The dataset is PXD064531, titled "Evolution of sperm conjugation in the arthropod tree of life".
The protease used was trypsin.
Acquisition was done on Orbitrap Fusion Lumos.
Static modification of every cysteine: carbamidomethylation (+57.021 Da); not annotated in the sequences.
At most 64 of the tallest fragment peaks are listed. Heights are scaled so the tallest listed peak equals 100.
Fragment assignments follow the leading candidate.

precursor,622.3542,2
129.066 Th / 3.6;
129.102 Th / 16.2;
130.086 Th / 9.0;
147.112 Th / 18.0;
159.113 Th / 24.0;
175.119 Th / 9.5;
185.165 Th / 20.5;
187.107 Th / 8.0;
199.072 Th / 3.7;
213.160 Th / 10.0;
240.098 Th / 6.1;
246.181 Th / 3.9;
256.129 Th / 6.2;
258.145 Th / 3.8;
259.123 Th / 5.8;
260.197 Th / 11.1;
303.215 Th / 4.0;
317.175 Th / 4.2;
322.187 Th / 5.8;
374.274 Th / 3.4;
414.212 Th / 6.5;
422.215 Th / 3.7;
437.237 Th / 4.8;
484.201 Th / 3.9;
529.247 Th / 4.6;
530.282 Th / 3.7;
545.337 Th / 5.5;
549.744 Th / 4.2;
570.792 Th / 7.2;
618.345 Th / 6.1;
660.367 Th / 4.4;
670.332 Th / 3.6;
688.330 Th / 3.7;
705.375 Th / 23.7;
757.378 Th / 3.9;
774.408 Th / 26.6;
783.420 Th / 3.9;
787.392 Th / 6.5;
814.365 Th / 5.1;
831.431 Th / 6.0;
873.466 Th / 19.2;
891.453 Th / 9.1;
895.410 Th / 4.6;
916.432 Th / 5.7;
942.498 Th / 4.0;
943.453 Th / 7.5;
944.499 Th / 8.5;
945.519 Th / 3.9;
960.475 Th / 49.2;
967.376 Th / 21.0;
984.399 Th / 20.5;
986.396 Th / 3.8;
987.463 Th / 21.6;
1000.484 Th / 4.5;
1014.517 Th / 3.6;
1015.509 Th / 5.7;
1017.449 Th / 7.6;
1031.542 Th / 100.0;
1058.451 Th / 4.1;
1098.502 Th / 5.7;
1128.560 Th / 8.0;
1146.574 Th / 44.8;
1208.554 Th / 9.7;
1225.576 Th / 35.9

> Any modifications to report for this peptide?
No modification to report.

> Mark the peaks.
175.119 y1, 185.165 a2, 213.160 b2, 258.145 int VSA, 303.215 y2, 437.237 y7++, 545.337 y4, 660.367 y5, 757.378 y6-NH3, 774.408 y6, 873.466 y7, 944.499 y8, 1014.517 y9-NH3, 1031.542 y9

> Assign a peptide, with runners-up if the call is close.
LVSAVNDIEKR
Confidence: very high

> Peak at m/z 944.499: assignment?
You are looking at y8 at m/z 944.499, which corresponds to the last 8 residues (AVNDIEKR), charge 1+.

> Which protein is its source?
arginine kinase (g.35283, A0A1B6EIN3, Cuerna arida), residues 312 to 322; it is shared, with other genes numbering 1.

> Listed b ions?
b2.